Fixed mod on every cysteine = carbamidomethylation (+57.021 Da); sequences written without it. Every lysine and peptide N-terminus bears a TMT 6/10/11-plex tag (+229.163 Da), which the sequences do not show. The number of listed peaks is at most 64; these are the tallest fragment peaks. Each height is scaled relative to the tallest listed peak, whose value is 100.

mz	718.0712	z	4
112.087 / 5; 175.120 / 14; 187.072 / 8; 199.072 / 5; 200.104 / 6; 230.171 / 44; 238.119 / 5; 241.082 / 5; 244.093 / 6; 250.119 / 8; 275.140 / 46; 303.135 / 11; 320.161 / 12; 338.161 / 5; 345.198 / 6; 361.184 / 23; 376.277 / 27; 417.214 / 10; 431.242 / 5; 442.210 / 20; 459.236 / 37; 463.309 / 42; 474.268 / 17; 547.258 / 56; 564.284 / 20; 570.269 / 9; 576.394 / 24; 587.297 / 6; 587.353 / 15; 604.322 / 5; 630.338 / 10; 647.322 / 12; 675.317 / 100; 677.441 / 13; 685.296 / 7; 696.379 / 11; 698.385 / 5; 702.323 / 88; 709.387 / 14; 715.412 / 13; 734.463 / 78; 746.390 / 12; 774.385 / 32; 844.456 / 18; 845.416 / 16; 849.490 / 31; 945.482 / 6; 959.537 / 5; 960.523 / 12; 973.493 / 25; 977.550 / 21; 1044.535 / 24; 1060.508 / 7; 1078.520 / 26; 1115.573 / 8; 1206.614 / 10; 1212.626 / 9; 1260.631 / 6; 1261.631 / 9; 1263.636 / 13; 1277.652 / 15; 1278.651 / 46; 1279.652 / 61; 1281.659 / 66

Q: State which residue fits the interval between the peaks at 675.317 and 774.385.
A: That is a gap of 99.068, so it matches valine (V) (residue mass 99.068).

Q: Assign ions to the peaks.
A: 112.09 immonium R-NH3; 175.12 y1; 230.17 intact tag; 345.20 b1; 361.18 y3; 474.27 y4; 547.26 b3; 587.35 y5; 647.32 a4; 675.32 b4; 698.39 y6-NH3; 715.41 y6; 746.39 a5; 774.39 b5; 844.46 y7; 845.42 b6; 1044.54 y9; 1060.51 b8; 1115.57 y10; 1212.63 y11

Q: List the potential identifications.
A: DSDQVAQSDGEES(ph)PAAEEQLLGER 0.85; or DSDQVAQS(ph)DGEESPAAEEQLLGER 0.10